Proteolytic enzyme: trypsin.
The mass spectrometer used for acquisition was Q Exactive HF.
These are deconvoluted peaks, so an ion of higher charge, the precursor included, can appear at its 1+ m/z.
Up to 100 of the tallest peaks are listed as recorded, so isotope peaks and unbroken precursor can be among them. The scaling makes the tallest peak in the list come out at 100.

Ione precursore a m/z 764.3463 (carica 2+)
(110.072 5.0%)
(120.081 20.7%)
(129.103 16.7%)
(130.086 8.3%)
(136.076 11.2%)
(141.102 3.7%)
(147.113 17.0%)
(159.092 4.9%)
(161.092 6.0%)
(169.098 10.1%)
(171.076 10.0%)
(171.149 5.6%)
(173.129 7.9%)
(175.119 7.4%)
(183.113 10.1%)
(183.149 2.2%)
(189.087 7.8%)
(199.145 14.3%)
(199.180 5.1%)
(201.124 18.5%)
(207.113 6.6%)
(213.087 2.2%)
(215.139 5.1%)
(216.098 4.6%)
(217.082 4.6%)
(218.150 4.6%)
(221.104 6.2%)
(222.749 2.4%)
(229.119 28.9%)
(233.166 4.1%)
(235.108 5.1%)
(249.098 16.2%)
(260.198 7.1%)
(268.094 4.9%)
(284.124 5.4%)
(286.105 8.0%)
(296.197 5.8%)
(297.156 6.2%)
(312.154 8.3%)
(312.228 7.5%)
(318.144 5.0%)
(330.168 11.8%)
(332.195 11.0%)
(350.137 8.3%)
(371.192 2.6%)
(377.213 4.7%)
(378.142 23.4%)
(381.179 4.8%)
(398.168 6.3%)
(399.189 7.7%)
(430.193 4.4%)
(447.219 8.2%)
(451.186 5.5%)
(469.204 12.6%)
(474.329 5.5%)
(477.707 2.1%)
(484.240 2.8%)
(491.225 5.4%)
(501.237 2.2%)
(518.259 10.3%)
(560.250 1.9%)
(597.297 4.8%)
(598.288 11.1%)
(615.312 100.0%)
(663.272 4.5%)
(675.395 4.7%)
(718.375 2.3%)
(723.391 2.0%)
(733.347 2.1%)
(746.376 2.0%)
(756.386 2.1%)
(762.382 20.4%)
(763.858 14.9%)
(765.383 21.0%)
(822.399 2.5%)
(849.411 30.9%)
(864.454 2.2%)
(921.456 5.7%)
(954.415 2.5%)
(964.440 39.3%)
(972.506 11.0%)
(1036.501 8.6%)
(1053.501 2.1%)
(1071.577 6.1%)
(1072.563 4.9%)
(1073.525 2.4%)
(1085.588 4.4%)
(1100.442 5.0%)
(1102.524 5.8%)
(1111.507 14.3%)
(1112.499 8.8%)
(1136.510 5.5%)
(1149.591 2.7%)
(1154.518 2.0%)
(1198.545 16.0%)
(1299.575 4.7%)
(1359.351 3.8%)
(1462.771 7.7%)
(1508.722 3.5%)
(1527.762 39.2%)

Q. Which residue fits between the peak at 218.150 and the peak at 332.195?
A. Measured gap 114.045 versus residue mass 114.043: a match to asparagine (N).

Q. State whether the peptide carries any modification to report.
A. No, none.

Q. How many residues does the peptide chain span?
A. 14 amino acid residues.

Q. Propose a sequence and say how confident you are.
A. LDTSFDSFPADNAK
Est. probability: 90%
Competing matches: none

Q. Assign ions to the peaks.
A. [(120.081, "F immonium"), (129.103, "y1-H2O"), (130.086, "y1-NH3"), (141.102, "internal PA-CO"), (147.113, "y1"), (161.092, "internal TS-CO"), (169.098, "internal PA"), (171.076, "internal TS-H2O"), (189.087, "internal TS"), (201.124, "a2"), (207.113, "internal SF-CO"), (217.082, "internal DT"), (218.150, "y2"), (229.119, "b2"), (235.108, "internal SF"), (284.124, "internal PAD"), (312.154, "b3-H2O"), (330.168, "b3"), (332.195, "y3"), (350.137, "internal SFD"), (398.168, "internal PADN"), (399.189, "b4-H2O"), (430.193, "y4-NH3"), (447.219, "y4"), (451.186, "internal DTSF"), (469.204, "internal PADNA"), (501.237, "y5-NH3"), (518.259, "y5"), (597.297, "y6-H2O"), (598.288, "y6-NH3"), (615.312, "y6"), (762.382, "y7"), (849.411, "y8"), (964.440, "y9"), (1111.507, "y10"), (1198.545, "y11"), (1299.575, "y12")]